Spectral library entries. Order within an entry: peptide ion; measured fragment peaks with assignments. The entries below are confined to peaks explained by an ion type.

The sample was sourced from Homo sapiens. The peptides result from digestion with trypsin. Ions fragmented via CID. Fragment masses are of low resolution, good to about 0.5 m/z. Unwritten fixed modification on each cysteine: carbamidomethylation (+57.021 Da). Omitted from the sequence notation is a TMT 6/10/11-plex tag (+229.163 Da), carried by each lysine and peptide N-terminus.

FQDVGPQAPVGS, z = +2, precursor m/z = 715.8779
341.2,65(y4-H2O) 359.3,636(y4) 360.3,53(y4 M+1) 430.2,124(y5) 431.2,22(y5 M+1)
505.2,48(b2) 620.4,387(b3) 621.4,95(b3 M+1) 655.2,88(y7) 656.2,20(y7 M+1)
691.4,43(a4) 695.4,30(y8-NH3) 707.0,529(prec-H2O++) 719.4,25(b4) 776.4,117(b5)
777.4,31(b5 M+1) 983.4,58(b7-H2O) 1001.5,159(b7) 1002.5,53(b7 M+1) 1055.6,63(b8-NH3)
1072.6,999(b8) 1073.6,376(b8 M+1)
How sure: very high, 99%

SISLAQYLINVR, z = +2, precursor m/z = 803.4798
317.3,361(b1) 402.3,159(a2) 430.3,258(b2) 501.3,147(y4) 517.2,412(b3)
602.3,261(a4) 612.4,194(b4-H2O) 614.4,195(y5) 630.4,415(b4) 701.3,325(b5)
702.3,175(b5 M+1) 777.3,253(y6) 794.6,999(prec-H2O++) 829.5,539(b6) 830.5,207(b6 M+1)
905.5,293(y7) 976.6,816(y8) 977.7,222(y8 M+1) 992.7,624(b7) 1089.7,243(y9)
1090.6,186(y9 M+1) 1105.6,370(b8) 1106.7,197(b8 M+1) 1176.8,671(y10) 1177.9,282(y10 M+1)
1218.8,191(b9) 1289.8,185(y11) 1332.8,148(b10) 1431.9,132(b11)
How sure: very high, 99%

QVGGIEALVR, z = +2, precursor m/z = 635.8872
257.2,62(y2-NH3) 274.3,26(y2) 330.2,235(a1) 358.2,737(b1) 359.3,77(b1 M+1)
387.2,36(y3) 429.3,122(a2) 441.2,38(y4-NH3) 457.2,340(b2) 458.3,923(y4)
459.4,121(y4 M+1) 514.3,126(b3) 515.3,31(b3 M+1) 571.3,209(b4) 572.3,42(b4 M+1)
587.4,90(y5) 588.4,34(y5 M+1) 627.2,601(prec-H2O++) 684.4,253(b5) 685.5,53(b5 M+1)
700.3,40(y6) 757.4,124(y7) 785.4,83(a6) 813.4,844(b6) 814.5,999(y8)
815.5,207(y8 M+1) 884.5,480(b7) 885.5,184(b7 M+1) 895.5,25(y9-H2O) 913.5,801(y9)
914.6,281(y9 M+1) 997.6,423(b8) 998.6,144(b8 M+1) 1096.7,376(b9) 1097.7,154(b9 M+1)
How sure: very high, 99%

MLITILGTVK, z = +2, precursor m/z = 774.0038
333.3,96(a1) 361.2,370(b1) 362.2,40(b1 M+1) 376.3,364(y1) 377.3,45(y1 M+1)
446.3,63(a2) 474.3,607(b2) 475.3,294(y2) 559.3,85(a3 or y3-NH3) 576.4,203(y3)
577.3,34(y3 M+1) 587.4,672(b3) 588.3,130(b3 M+1) 615.4,53(y4-H2O) 633.4,999(y4)
634.4,208(y4 M+1) 670.4,182(b4-H2O) 688.4,524(b4) 689.5,115(b4 M+1) 746.4,872(y5)
747.5,198(y5 M+1) 765.1,340(prec-H2O++) 783.5,332(b5-H2O) 784.5,73(b5-H2O M+1) 801.5,513(b5)
802.6,119(b5 M+1) 859.6,287(y6) 860.5,78(y6 M+1) 914.6,737(b6) 915.8,213(b6 M+1)
960.6,847(y7) 961.6,194(y7 M+1) 971.6,190(b7) 972.6,44(b7 M+1) 1054.7,81(b8-H2O)
1072.7,127(b8) 1073.7,409(y8) 1074.8,116(y8 M+1) 1153.7,197(b9-H2O) 1154.8,65(b9-H2O M+1)
How sure: very high, 99%

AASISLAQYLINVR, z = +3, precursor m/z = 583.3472
175.1,26(y1) 274.2,71(y2) 386.8,187(b6++) 388.3,350(y3) 422.4,524(b7++)
453.4,63(y7++) 486.4,176(b8++) 489.0,59(y8++) 501.3,491(y4) 502.3,93(y4 M+1)
545.2,20(y9++) 567.9,999(b9++) 614.4,369(y5) 615.5,102(y5 M+1) 624.5,707(b10++)
641.3,98(b5-H2O) 642.4,17(b5-H2O M+1) 659.3,80(b5) 681.1,537(b11++) 772.4,116(b6)
773.5,41(b6 M+1) 777.4,263(y6) 778.5,91(y6 M+1) 787.6,390(b13++) 843.6,83(b7)
844.7,16(b7 M+1) 888.4,109(y7-NH3) 905.4,159(y7) 906.6,71(y7 M+1) 971.5,64(b8)
972.6,21(b8 M+1) 976.5,35(y8)
How sure: very high, 99%

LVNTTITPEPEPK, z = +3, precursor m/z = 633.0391
350.3,380(y4++) 376.3,65(y1) 427.4,108(b6-H2O++) 436.3,47(b6++) 463.4,999(y6++)
473.3,200(y2) 474.2,48(y2 M+1) 487.0,461(b7++) 514.0,249(y7++) 528.3,123(a3)
570.5,24(y8++) 599.8,68(b9++) 621.3,84(y9++) 699.4,297(y4) 700.4,68(y4 M+1)
871.4,209(b6) 872.5,80(b6 M+1) 925.5,189(y6) 926.5,81(y6 M+1) 972.6,398(b7)
973.6,179(b7 M+1) 1198.7,80(b9) 1199.7,48(b9 M+1)
How sure: very high, 99%